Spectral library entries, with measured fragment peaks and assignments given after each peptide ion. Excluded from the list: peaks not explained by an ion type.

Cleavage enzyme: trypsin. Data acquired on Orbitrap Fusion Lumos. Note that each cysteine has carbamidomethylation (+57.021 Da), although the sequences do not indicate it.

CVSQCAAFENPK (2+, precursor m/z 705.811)
120.0807	5.0 "imm. F"
129.1024	3.3 "y1-H2O"
133.0429	11.9 "a1"
147.1126	3.3 "y1"
216.0976	6.9 "internal-SQ"
226.1538	4.3 "y2-H2O"
232.1110	100.0 "a2"
244.1651	21.4 "y2"
260.1059	25.9 "b2"
303.1118	6.0 "internal-CAA"
329.1284	3.9 "b3-H2O"
341.1808	6.0 "y3-NH3"
347.1375	10.4 "b3"
358.2076	16.7 "y3"
376.1291	3.5 "internal-SQC"
487.2494	7.9 "y4"
634.3184	15.3 "y5"
776.3962	17.9 "y7"
936.4235	28.6 "y8"
1046.4720	3.9 "y9-H2O"
1047.4575	8.3 "y9-NH3"
1064.4713	7.0 "y9"
1134.4908	3.2 "y10-NH3"
1151.5123	46.7 "y10"
Reliability: confident, 99%

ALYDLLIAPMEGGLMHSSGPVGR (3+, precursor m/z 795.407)
136.0756	11.1 "imm. Y"
157.1333	13.4 "a2"
185.1282	10.2 "b2"
199.1801	4.4 "internal-LL-CO"
227.1755	7.1 "internal-LL"
232.1403	4.5 "y2"
279.0963	5.8 "internal-YD"
298.2133	4.5 "internal-LIA"
342.2018	8.0 "internal-DLL"
358.1426	7.3 "internal-PME"
392.1804	14.6 "internal-LYD"
463.2171	15.9 "b4"
485.2822	5.2 "y5"
505.2650	3.9 "internal-LYDL"
548.3091	4.9 "a5"
572.3146	8.3 "y6"
576.3011	10.6 "b5"
659.3451	18.5 "y7"
689.3867	5.7 "b6"
747.3508	4.8 "y15-H2O++"
927.4418	19.3 "y9"
1040.5238	5.1 "y10"
1097.5504	4.5 "y11"
1154.5687	31.4 "y12"
1265.6041	5.2 "y13-H2O"
1283.6154	25.9 "y13"
1414.6552	18.4 "y14"
1511.7051	100.0 "y15"
1564.7393	5.8 "y16-H2O"
1582.7429	45.2 "y16"
Reliability: confident, 99%

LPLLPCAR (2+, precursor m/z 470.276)
175.1185	5.9 "y1"
183.1489	35.9 "a2"
199.1801	6.5 "internal-LL-CO"
211.1437	49.2 "b2"
227.1753	2.2 "internal-LL"
258.0898	2.2 "internal-PC"
308.6643	2.3 "y5++"
324.2273	20.6 "b3"
406.1851	2.3 "y3"
409.3159	2.9 "a4"
437.3106	3.0 "b4"
486.2113	8.8 "y4-NH3"
503.2384	100.0 "y4"
616.3250	62.7 "y5"
729.4066	56.1 "y6"
826.4582	44.8 "y7"
Reliability: confident, 99%

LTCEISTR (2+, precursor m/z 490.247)
133.0428	15.2 "imm. C(cam)"
175.1186	18.3 "y1"
187.1439	22.9 "a2"
215.1387	11.6 "b2"
276.1661	3.7 "y2"
357.1582	5.6 "b3-H2O"
363.1982	22.7 "y3"
476.2816	35.0 "y4"
587.3118	5.0 "y5-H2O"
605.3240	42.7 "y5"
747.3425	6.3 "y6-H2O"
765.3541	100.0 "y6"
866.3979	5.8 "y7"
Reliability: confident, 99%